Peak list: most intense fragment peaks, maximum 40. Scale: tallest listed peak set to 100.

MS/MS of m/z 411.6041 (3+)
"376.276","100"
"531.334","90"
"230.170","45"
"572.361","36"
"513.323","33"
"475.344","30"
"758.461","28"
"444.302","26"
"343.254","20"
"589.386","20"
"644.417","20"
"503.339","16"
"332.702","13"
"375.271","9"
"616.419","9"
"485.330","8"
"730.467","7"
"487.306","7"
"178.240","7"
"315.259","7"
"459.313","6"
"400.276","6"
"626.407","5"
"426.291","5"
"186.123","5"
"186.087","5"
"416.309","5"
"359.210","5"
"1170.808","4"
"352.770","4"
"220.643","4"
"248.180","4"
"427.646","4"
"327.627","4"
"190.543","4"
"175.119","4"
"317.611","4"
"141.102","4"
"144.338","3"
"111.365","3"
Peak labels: 376.276 -> y1, 475.344 -> y2, 589.386 -> y3, 343.254 -> b1, 444.302 -> b2, 531.334 -> b3, 644.417 -> b4, 758.461 -> b5, 572.361 -> y3-NH3, 426.291 -> b2-H2O, 513.323 -> b3-H2O, 626.407 -> b4-H2O, 315.259 -> a1, 416.309 -> a2, 503.339 -> a3, 616.419 -> a4, 730.467 -> a5, 230.170 -> whole tag
Peptide: [+229.1629]-LTSLNVK[+229.1629]
Reliability: 0.99
PTMs: a TMT 6/10/11-plex tag on the N-terminus and a TMT 6/10/11-plex tag on K7
Monoisotopic mass: 1231.7906 Da
Error: -0.1 ppm
Cleavages seen: 6 of 6
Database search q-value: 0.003

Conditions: The sample was sourced from Felis catus. Sample conditions: material: kidney medulla. The protease here was trypsin. Mass spectrometer: Orbitrap Fusion Lumos.